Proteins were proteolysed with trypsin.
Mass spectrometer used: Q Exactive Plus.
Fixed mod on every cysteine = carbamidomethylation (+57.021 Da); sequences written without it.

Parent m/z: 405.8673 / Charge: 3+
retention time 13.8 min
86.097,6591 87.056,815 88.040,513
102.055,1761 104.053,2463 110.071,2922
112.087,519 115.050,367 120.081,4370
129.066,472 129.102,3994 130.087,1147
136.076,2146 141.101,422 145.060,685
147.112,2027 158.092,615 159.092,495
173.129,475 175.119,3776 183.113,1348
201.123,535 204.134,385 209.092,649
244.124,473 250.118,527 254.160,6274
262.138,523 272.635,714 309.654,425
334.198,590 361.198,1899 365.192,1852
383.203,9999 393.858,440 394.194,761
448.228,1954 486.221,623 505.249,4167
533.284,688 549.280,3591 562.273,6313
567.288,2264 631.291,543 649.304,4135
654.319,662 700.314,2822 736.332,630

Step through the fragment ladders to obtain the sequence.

From precursor m/z 405.8673 and charge 3+, the neutral mass comes to 1214.580 Da.

y ladder, starting at 19.018 for water plus a proton, read from the C-terminus:
y1 175.119: +156.101 = R
y2 361.198: +186.079 = W
y3 448.228: +87.030 = S
y4 505.249: +57.021 = G
y5 562.273: +57.024 = G
y6 649.304: +87.031 = S
y7 736.332: +87.028 = S
From the last y ion to the whole peptide (MH+): 479.26 = residues left unassigned

With a proton (1.007) as the starting point, the b ladder from the N-terminus reads:
b2 254.160: +253.153 = a gap (could be P + R, in either order)
b3 383.203: +129.043 = E
b5 567.288: +184.085 = a gap (could be P + S, in either order)
b6 654.319: +87.031 = S

Across the two ladders, b 383.203 to the complement of y 736.332: 97.06 = P

The steps fix (253.153 Da)EPSSGGSWR, where a mass stands for residues that they leave open.

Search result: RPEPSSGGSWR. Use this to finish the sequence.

253.153 = RP (calculated 253.154)
Calculated mass 1214.579 Da; observed 1214.580 Da.

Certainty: confident
Assignments:
87.06 internal GG-CO
102.06 E immonium
112.09 R-NH3 immonium
115.05 internal GG
145.06 internal SG
158.09 y1-NH3
159.09 W immonium
175.12 y1
244.12 y4-H2O(2+)
254.16 b2
272.64 y5-H2O(2+)
361.20 y2
365.19 b3-H2O
383.20 b3
448.23 y3
505.25 y4
549.28 b5-H2O
562.27 y5
567.29 b5
631.29 y6-H2O
649.30 y6
654.32 b6
736.33 y7